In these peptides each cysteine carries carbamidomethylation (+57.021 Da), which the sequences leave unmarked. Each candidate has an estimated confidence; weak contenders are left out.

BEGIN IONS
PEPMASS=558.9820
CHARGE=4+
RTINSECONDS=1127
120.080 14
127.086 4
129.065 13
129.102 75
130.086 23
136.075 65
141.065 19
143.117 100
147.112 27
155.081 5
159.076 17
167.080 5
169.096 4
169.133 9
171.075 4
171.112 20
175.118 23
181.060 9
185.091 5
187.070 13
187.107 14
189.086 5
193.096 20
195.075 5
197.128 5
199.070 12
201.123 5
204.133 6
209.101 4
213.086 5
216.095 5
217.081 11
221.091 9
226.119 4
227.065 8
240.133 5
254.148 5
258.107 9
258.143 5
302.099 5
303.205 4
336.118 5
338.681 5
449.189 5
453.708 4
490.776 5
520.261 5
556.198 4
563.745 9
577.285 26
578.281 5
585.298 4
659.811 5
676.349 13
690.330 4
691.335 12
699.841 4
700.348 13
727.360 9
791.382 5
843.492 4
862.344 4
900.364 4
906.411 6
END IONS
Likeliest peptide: EDEEKM[Oxidation]DDVGYDDVGGCRK
ID confidence: 90%
Other candidates: none
Formula: C88H137N25O39S2; Monoisotopic mass: 2231.8947 Da; Error: +1.9 ppm; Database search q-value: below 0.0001; Organism: Phaeodactylum tricornutum
Ions assigned: y1-H2O 129.10; y1-NH3 130.09; Imm-Y 136.08; y1 147.11; a2 217.08; y6+++ 226.12; b2-H2O 227.07; internal GYD 336.12; y6++ 338.68; y8++ 453.71; y4 520.26; y10++ 563.75; y5 577.29; y6 676.35; y7 791.38; y8 906.41

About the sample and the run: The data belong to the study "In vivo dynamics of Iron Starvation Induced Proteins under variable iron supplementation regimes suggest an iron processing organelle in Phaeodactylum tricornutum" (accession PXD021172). The sample was taken from Phaeodactylum tricornutum. Digestion of the proteins employed trypsin. What were the spectra measured on? Q Exactive Plus.